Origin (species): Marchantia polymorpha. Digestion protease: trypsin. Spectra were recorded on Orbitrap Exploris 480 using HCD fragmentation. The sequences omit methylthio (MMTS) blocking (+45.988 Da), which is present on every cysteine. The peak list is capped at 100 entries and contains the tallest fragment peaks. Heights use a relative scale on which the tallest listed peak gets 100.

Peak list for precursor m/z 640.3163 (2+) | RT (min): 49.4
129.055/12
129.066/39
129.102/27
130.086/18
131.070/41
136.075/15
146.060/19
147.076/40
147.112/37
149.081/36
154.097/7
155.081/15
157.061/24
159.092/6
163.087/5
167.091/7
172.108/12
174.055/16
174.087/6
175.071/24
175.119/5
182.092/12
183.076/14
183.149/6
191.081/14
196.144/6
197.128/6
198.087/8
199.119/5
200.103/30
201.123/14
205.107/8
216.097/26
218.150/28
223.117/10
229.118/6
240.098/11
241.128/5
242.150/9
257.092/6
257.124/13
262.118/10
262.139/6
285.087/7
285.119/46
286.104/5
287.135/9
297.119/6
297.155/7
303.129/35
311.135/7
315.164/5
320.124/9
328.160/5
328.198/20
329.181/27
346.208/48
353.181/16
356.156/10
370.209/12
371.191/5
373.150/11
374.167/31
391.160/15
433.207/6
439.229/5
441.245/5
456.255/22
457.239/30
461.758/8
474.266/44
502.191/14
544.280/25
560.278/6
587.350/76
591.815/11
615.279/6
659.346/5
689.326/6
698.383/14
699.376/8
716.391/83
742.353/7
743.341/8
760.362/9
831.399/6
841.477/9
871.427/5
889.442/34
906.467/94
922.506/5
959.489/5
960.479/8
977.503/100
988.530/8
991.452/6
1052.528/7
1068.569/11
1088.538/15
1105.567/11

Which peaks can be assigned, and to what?
147.11 y1, 218.15 y2, 346.21 y3, 474.27 y4, 587.35 y5, 716.39 y6, 906.47 y7, 977.50 y8, 1105.57 y9, 175.07 b2, 303.13 b3, 374.17 b4, 129.10 y1-H2O, 130.09 y1-NH3, 201.12 y2-NH3, 328.20 y3-H2O, 329.18 y3-NH3, 456.26 y4-H2O, 457.24 y4-NH3, 698.38 y6-H2O, 889.44 y7-NH3, 959.49 y8-H2O, 960.48 y8-NH3, 1088.54 y9-NH3, 544.28 y9-H2O++, 157.06 b2-H2O, 285.12 b3-H2O, 286.10 b3-NH3, 356.16 b4-H2O, 147.08 a2, 172.11 internal QA-CO, 198.09 internal SQ-H2O, 200.10 internal QA, 216.10 internal SQ, 242.15 internal LQ, 257.12 internal QQ, 262.12 internal AW[Trp->Kynurenin], 287.14 internal SQA, 320.12 internal W[Trp->Kynurenin]E, 328.16 internal QQA, 353.18 internal ELQ-H2O, 370.21 internal LQQ, 371.19 internal ELQ, 373.15 internal AW[Trp->Kynurenin]E-H2O, 391.16 internal AW[Trp->Kynurenin]E, 433.21 internal W[Trp->Kynurenin]EL, 441.25 internal LQQA, 159.09 immonium W

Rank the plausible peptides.
1) SSQAW[Trp->Kynurenin]ELQQAK [strong, 90%]

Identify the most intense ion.
The signal at m/z 977.503 is annotated y8: the last 8 residues (AWELQQAK), charge 1+.

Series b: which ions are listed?
b2, b3 and b4.